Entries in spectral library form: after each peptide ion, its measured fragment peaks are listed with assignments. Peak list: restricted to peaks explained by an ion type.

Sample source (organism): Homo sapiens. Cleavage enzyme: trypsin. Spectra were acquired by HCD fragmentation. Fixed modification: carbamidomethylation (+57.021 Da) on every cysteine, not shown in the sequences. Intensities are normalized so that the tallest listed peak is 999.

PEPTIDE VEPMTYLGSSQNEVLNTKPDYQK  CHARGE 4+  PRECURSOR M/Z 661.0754
129.102;160 (y1-H2O)
136.076;355 (Y immonium)
147.113;112 (y1)
201.105;257 (int PM-CO)
201.123;869 (a2)
216.098;214 (int SQ)
229.099;211 (int PM)
229.118;551 (b2)
237.123;114 (int TY-CO)
244.093;126 (int NE)
265.117;115 (int TY)
312.137;347 (int PMT-H2O)
330.148;322 (int PMT)
343.161;164 (int NEV)
428.250;283 (int VLNT)
438.234;329 (y3)
493.211;243 (int PMTY)
553.794;101 (y9^2)
650.314;999 (y5)
703.312;200 (b6-H2O)
721.323;360 (b6)
724.873;167 (y12^2)
778.411;175 (y6)
780.388;108 (y13-NH3^2)
879.460;141 (y7)
904.445;103 (y16^2)
904.940;140 (y16^2 isotope)
976.479;107 (y8-NH3)
993.498;315 (y8)
1106.582;253 (y9)
Reliability: 0.99

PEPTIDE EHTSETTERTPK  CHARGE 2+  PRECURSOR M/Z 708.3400
110.072;317 (H immonium)
239.113;156 (a2)
244.165;235 (y2)
249.098;560 (b2-H2O)
267.108;999 (b2)
350.146;252 (b3-H2O)
368.155;164 (b3)
501.312;161 (y4)
566.218;70 (b5-H2O)
634.811;97 (y11-H2O^2)
643.819;225 (y11^2)
699.334;773 (prec-H2O^2)
832.455;299 (y7)
961.495;163 (y8)
1048.524;556 (y9)
1131.560;240 (y10-H2O)
1149.574;814 (y10)
Reliability: 0.99

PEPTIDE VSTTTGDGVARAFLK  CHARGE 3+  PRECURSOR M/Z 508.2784
120.081;794 (F immonium)
129.103;783 (y1-H2O)
130.087;712 (y1-NH3)
147.113;999 (y1)
159.113;431 (a2)
175.107;172 (int TT-CO)
185.092;187 (int TT-H2O)
187.108;318 (b2)
203.103;163 (int TT)
260.197;333 (y2)
517.294;216 (y10^2)
567.817;499 (y11^2)
618.342;405 (y12^2)
712.382;438 (y14^2)
861.530;254 (y8)
1033.580;227 (y10)
Reliability: 0.99